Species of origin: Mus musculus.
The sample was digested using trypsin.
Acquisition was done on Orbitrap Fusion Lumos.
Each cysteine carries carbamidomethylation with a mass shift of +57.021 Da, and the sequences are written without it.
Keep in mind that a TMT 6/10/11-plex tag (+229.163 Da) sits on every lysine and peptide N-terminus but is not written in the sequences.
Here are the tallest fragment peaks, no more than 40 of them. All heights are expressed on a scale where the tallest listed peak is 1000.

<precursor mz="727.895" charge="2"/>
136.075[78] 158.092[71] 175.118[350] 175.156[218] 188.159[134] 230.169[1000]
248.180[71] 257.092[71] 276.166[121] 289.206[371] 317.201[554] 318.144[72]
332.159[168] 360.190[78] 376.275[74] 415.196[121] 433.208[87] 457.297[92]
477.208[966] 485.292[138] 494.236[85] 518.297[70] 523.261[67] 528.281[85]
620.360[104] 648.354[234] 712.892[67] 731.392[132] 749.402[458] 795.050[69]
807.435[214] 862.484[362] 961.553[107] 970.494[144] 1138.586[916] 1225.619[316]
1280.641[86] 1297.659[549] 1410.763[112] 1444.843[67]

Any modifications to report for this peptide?
Yes, it is modified: dioxidation on W8.

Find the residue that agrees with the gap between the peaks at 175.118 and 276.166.
Difference 101.048, in line with threonine (T) (residue mass 101.048).

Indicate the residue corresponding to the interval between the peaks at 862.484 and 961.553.
Here the gap is 99.069, a match for valine (V) with its residue mass of 99.068.

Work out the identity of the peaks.
y1 +R at 175.118, y2 +T at 276.166, y3 +W(+31.99) at 494.236, y6 +TLV at 807.435, y7 +Y at 970.494, y9 +PA at 1138.586, b1 +S at 317.201, b3 +PA at 485.292, b4 +Y at 648.354, b5 +T at 749.402, b6 +L at 862.484, b7 +V at 961.553, y1-17 at 158.092, y3-17 at 477.208, b5-18 at 731.392, a1 at 289.206, a3 at 457.297, a4 at 620.360, VW(+31.99) internal at 318.144, PAY internal at 332.159, PAYT internal at 433.208, Y immonium at 136.075, tag ion at 230.169

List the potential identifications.
SPAYTLVW(+31.99)TR
How sure: 90%

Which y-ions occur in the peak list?
y1, y2, y3, y6, y7 and y9.

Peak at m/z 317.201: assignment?
The peak at m/z 317.201 comes from b1, that is, the first residue (S), charge 1+.